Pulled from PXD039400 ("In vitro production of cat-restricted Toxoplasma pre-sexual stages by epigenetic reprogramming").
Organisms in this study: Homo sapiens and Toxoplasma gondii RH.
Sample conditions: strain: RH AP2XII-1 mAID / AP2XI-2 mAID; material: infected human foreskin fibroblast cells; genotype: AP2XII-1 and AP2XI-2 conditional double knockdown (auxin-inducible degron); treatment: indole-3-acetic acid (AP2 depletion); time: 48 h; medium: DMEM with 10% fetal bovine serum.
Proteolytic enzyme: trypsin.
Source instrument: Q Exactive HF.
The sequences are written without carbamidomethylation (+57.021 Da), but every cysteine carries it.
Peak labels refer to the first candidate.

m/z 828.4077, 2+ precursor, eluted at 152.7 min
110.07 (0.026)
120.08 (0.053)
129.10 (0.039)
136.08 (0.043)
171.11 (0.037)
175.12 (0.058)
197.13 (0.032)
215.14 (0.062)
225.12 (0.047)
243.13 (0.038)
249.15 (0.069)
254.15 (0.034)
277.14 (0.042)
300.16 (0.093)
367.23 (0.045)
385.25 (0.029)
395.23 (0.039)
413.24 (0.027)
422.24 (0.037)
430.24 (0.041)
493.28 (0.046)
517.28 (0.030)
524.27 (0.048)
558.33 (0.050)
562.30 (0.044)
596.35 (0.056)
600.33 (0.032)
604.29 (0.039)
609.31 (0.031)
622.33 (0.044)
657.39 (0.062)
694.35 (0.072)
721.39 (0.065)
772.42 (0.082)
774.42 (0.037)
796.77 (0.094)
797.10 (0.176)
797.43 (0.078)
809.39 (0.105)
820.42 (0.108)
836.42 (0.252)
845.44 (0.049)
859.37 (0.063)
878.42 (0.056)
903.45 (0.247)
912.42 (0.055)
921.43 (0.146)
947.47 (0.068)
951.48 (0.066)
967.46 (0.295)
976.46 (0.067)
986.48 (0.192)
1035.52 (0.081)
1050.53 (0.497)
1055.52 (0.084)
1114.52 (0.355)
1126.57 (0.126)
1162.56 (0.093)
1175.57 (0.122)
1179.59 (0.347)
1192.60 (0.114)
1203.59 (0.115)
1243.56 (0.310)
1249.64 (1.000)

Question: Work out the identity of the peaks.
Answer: F immonium 120.08; y1-H2O 129.10; a2 215.14; b2-H2O 225.12; b2 243.13; b3 300.16; a4 385.25; b4-H2O 395.23; b4 413.24; y3 422.24; y4 493.28; b5-H2O 524.27; y5-CH4SO 558.33; y5 622.33; y6-CH4SO 657.39; y6 721.39; y7-CH4SO 772.42; y7 836.42; y8 967.46; y9-CH4SO 1050.53; y9 1114.52; y10 1243.56

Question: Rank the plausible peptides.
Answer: ELGLEFMDVEAM(ox)KK (confidence 99%)

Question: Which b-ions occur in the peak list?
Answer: b2, b3 and b4.

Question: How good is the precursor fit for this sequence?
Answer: By calculation the m/z is 828.4046, which means an error of +3.8 ppm.